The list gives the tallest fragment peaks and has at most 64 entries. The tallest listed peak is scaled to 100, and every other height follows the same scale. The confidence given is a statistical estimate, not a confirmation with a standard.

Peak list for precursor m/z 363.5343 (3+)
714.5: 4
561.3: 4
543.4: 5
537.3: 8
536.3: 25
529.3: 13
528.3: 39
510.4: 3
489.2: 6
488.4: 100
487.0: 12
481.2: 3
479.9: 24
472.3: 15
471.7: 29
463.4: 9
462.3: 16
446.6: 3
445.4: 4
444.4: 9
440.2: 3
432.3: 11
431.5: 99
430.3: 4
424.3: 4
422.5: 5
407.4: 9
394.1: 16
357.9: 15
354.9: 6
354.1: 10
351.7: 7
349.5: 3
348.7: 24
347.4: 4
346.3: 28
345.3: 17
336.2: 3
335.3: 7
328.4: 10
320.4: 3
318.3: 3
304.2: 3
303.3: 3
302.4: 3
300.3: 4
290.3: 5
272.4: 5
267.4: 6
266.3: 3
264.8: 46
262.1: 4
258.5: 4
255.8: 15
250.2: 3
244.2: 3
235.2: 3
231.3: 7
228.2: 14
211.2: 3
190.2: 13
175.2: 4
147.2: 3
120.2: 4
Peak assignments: 147.2 (y1 +K), 528.3 (y4 +PFH), 264.8 (y4++), 714.5 (y6 +SV), 488.4 (y8++ +NF), 228.2 (b2 +IN), 462.3 (b4 +FS), 561.3 (b5 +V), 471.7 (b8++ +PFH), 444.4 (b4-H2O), 431.5 (y7++ or y3), 120.2 (immonium F), 529.3 (y4 M+1)
Candidate sequences:
1) INFSVPFHK - 0.99
Chemical formula: C53H77N13O12 | Mass error: -0.4 ppm | Intensity explained: 48% | Cleavages seen: 6 of 8

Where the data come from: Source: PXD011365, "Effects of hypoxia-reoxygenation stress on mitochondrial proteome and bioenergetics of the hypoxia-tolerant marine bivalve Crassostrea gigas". The sample under study is from Magallana gigas. Conditions of this sample: material: gill mitochondria; extract: phosphoprotein-enriched mitochondrial proteins. Digestion enzyme: trypsin. Fragment m/z values are accurate only to about 0.5.